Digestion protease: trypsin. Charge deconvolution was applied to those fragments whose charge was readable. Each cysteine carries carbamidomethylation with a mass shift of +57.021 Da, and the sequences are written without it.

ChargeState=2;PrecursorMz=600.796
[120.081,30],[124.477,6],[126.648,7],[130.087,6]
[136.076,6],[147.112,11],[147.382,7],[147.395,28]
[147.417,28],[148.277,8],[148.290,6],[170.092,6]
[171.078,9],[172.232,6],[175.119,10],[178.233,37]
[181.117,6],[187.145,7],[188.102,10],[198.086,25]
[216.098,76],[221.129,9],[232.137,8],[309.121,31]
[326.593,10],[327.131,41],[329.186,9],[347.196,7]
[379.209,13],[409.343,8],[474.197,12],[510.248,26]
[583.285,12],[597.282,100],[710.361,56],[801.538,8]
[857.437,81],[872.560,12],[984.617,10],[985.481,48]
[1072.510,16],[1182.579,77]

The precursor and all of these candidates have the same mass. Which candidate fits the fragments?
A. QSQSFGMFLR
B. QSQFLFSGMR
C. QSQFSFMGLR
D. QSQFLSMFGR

Result: D, QSQFLSMFGR. Matching b and y ions: 5 for A, 7 for B, 6 for C and 10 for D.

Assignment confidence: high
Peak annotations: 120.08 is immonium F; 175.12 is y1; 188.10 is a2; 198.09 is b2-18; 216.10 is b2; 232.14 is y2; 327.13 is b3-17; 379.21 is y3; 474.20 is b4-17; 510.25 is y4; 597.28 is y5; 710.36 is y6; 857.44 is y7; 985.48 is y8; 1072.51 is y9